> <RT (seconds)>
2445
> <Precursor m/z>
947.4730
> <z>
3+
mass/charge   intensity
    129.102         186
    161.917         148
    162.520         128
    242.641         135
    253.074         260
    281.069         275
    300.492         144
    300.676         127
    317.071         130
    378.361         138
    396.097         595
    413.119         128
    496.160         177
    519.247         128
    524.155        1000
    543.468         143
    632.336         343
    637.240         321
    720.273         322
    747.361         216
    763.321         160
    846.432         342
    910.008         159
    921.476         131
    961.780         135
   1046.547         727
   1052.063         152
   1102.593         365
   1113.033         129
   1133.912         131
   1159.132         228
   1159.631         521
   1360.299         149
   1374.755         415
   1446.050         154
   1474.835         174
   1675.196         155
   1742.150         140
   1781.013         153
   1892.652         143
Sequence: C[Pyro-carbamidomethyl]HDQLTGLDSEKVSKISLVDLAGSER (confidence 40%)
Observed mass: 2839.397 Da
Annotation: 519.247 y5, 632.336 y6, 747.361 y7, 846.432 y8, 1046.547 y10, 1159.631 y11, 1374.755 y13, 1052.063 y20^2, 1102.593 y21^2, 1159.132 y22^2, 281.069 b2, 396.097 b3, 524.155 b4, 637.240 b5, 720.273 b6-H2O, 253.074 a2, 496.160 a4

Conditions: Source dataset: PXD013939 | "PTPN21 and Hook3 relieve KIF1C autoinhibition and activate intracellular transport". In terms of species, the sample is from Homo sapiens. Experimental condition: material: purified recombinant KIF1C-GFP; treatment: none (KIF1C alone); salt: 150 mM NaCl. The proteins had been digested by trypsin. Mass spectrometer: Orbitrap Fusion.